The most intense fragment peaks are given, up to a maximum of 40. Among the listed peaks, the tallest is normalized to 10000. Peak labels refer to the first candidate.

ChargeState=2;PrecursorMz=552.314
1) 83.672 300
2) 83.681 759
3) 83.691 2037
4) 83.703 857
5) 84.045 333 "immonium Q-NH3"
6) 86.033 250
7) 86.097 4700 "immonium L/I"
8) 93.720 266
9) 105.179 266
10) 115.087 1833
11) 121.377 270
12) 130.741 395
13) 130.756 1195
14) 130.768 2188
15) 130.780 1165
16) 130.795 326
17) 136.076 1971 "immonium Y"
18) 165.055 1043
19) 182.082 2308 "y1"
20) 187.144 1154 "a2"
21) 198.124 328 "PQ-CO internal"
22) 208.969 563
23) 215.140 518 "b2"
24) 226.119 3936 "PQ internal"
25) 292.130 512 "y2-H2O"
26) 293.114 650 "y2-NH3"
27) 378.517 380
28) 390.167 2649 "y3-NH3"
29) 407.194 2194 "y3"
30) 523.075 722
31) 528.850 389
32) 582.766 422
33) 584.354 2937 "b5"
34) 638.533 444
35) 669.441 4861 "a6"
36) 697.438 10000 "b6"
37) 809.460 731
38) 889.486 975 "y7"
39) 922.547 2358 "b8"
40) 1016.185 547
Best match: LTVRNLPQY (99%)
Modified residues: none
Formula: C50H82N14O14
Monoisotopic mass: 1102.6135 Da
Share of listed intensity explained: 71%
Bonds covered: 4 of 8
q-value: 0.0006
Protein match: Non-POU domain-containing octamer-binding protein (NONO, Q15233)
Location: 150-158
Organism: Homo sapiens
Residues whose order the peaks leave open: L1-T2, V3-N5, P7-Q8

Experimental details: The sample comes from Homo sapiens. Sample preparation did not include digestion with a protease. Instrument: Q Exactive HF.